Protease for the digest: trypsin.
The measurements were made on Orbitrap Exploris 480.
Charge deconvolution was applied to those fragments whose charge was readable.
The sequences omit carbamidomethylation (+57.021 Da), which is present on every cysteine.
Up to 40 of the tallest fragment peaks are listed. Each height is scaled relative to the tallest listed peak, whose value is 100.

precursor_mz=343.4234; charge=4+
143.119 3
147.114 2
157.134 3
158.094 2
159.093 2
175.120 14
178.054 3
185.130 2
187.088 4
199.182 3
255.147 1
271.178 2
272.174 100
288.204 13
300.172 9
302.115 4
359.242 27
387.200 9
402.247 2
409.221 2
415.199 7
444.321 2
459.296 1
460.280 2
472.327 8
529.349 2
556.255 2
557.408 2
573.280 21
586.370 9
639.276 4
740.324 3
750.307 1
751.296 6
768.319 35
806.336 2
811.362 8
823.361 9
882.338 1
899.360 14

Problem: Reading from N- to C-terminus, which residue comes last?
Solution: Arginine, written R.

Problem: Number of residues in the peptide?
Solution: The peptide has 11 residues.

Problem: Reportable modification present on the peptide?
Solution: Yes, modified as follows: deamidation on N2.

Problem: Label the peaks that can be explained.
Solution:
- 175.120: y1
- 288.204: y2
- 359.242: y3
- 472.327: y4
- 639.276: b5
- 768.319: b6
- 899.360: b7
- 158.094: y1-NH3
- 271.178: y2-NH3
- 750.307: b6-H2O
- 751.296: b6-NH3
- 882.338: b7-NH3
- 740.324: a6

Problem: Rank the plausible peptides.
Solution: KN(+0.98)HEEEMLALR
Match confidence: 90%
Next best: none in contention

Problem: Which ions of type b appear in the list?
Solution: b5, b6 and b7.

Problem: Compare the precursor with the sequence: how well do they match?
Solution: Referenced to the computed m/z of 343.4238, the error is -1.1 ppm.

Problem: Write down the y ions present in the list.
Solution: y1, y2, y3 and y4.